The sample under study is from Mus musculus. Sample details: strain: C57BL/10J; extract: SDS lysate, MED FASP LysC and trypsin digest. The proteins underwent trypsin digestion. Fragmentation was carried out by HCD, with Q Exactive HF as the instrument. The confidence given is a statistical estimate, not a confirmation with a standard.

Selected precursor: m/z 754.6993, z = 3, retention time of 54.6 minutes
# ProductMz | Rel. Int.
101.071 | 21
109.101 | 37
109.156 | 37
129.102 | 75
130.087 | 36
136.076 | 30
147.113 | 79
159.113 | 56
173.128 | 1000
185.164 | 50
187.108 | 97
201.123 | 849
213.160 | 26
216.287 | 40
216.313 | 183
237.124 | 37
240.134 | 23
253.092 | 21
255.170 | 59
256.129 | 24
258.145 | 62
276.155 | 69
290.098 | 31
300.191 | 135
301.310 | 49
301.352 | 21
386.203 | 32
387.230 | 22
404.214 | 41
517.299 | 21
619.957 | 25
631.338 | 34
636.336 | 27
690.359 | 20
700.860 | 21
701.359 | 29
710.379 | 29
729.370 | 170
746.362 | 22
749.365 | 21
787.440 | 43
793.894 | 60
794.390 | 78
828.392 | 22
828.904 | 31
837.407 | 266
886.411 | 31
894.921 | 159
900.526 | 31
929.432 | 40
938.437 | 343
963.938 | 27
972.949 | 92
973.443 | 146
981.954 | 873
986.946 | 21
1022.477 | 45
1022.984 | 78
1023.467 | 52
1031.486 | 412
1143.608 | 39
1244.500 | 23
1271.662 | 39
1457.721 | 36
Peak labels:
* 147.11 = y1
* 276.16 = y2
* 404.21 = y3
* 517.30 = y4
* 631.34 = y5
* 787.44 = y6
* 900.53 = y7
* 1143.61 = y9
* 1271.66 = y10
* 636.34 = y10^2
* 700.86 = y11^2
* 1457.72 = y12
* 729.37 = y12^2
* 793.89 = y13^2
* 837.41 = y14^2
* 894.92 = y15^2
* 938.44 = y16^2
* 981.95 = y17^2
* 1031.49 = y18^2
* 201.12 = b2
* 300.19 = b3
* 129.10 = y1-H2O
* 130.09 = y1-NH3
* 258.15 = y2-H2O
* 386.20 = y3-H2O
* 886.41 = y15-NH3^2
* 929.43 = y16-H2O^2
* 972.95 = y17-H2O^2
* 973.44 = y17-NH3^2
* 1022.48 = y18-H2O^2
* 173.13 = a2
* 159.11 = VS-CO internal
* 185.16 = LV-CO internal
* 187.11 = VS internal
* 213.16 = LV internal
* 290.10 = SSD internal
* 101.07 = imm. Q
* 701.36 = y11^2 13C
* 794.39 = y13^2 13C
* 1022.98 = y18-H2O^2 13C
Match: SLVSSDSEGEQNELRNLQEK - 99%
Modifications: none | Theoretical neutral mass: 2261.0771 Da | Error: -0.5 ppm | Explained intensity: 87% | Bonds covered: 17 of 19 | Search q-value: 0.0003 | Protein: Inositol 1,4,5-trisphosphate-gated calcium channel ITPR1 (Itpr1, P11881) | Residues: 2681-2700 | Organism: Mus musculus | Termini: one end was not made by the enzyme | Order taken from the database: S1-L2, N12-E13